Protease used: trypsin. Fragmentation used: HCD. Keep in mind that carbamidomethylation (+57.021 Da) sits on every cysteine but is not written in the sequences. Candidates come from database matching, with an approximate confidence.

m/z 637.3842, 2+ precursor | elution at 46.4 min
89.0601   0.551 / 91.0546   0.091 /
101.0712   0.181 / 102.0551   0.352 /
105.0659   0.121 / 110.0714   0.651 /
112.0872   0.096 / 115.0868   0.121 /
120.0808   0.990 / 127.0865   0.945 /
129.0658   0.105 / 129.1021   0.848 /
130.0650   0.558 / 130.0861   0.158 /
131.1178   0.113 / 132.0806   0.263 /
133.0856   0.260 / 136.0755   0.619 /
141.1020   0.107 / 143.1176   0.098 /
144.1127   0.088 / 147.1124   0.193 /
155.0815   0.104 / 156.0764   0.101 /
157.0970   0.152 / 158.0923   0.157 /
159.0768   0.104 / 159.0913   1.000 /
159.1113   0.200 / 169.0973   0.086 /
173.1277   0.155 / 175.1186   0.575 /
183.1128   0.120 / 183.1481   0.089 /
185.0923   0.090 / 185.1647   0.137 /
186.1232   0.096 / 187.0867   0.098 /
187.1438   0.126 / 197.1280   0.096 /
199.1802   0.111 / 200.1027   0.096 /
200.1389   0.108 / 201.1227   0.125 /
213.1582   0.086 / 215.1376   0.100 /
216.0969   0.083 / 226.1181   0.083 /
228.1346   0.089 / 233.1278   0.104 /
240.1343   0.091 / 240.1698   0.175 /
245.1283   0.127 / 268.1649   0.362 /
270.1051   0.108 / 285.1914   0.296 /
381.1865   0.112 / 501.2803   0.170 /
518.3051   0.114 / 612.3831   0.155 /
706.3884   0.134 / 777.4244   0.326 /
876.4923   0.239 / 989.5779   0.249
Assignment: (+43.01)-LKLVASTPFVR, uncertain; else LK(+43.01)LVASTPFVR, uncertain
Measured neutral mass: 1272.754 Da
What each peak is for the leading candidate: 120.0808 F immonium | 129.1021 a1+ | 175.1186 y1+ | 268.1649 b2-NH3+ | 777.4244 y7+ | 285.1914 b2+ | 989.5779 y9+ | 876.4923 y8+ | 501.2803 y4-NH3+ | 158.0923 y1-NH3+ | 157.0970 b1+ | 706.3884 y6+ | 518.3051 y4+ | 112.0872 R-NH3 immonium